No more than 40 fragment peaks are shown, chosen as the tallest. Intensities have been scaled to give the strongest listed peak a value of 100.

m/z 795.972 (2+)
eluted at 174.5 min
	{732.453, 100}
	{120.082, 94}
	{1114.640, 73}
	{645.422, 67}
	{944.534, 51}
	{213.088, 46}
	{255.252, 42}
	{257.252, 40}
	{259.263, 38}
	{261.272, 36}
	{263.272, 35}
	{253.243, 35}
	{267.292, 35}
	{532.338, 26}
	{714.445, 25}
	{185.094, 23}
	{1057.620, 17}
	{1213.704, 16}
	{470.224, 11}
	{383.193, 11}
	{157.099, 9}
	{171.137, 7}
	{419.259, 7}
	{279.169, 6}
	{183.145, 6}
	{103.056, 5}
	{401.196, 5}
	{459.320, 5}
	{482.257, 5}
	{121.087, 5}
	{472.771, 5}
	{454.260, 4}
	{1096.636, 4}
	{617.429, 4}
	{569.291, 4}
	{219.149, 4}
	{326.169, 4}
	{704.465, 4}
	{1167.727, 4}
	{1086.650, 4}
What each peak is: 120.082 = imm. F, 121.087 = imm. F+i, 213.088 = PD internal, 279.169 = y2, 326.169 = PDL internal, 383.193 = PDLG internal, 419.259 = b1, 482.257 = PDLGV internal, 532.338 = b2, 617.429 = a3, 645.422 = b3, 714.445 = b4-H2O, 732.453 = b4, 944.534 = b6, 1057.620 = b7, 1086.650 = a8, 1096.636 = b8-H2O, 1114.640 = b8, 1213.704 = b9
ID: (+304.21)-NLISPDLGVVFL
Confidence in the match: 0.99
Modifications: a TMTpro tag on the N-terminus
Elemental formula: C69[13C]7H124N14[15N]2O20
Explained intensity: 61%
Bond coverage: 9 of 11
Peptide ends: one end was not made by the enzyme
Order not fixed by the main ion series: P5-D6, F11-L12

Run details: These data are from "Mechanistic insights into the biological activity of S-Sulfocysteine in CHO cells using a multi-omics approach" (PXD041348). Sample source (organism): Cricetulus griseus. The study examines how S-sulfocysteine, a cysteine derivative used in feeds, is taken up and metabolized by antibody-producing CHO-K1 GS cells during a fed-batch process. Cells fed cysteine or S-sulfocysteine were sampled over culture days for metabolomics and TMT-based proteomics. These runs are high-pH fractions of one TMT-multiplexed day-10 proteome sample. Experimental condition: run type: fraction series; strain: CHO-K1 GS; material: cells; extract: tryptic peptides, high pH reversed-phase fraction; fraction: fraction 3. Cleavage enzyme: trypsin. Acquisition instrument: timsTOF Pro.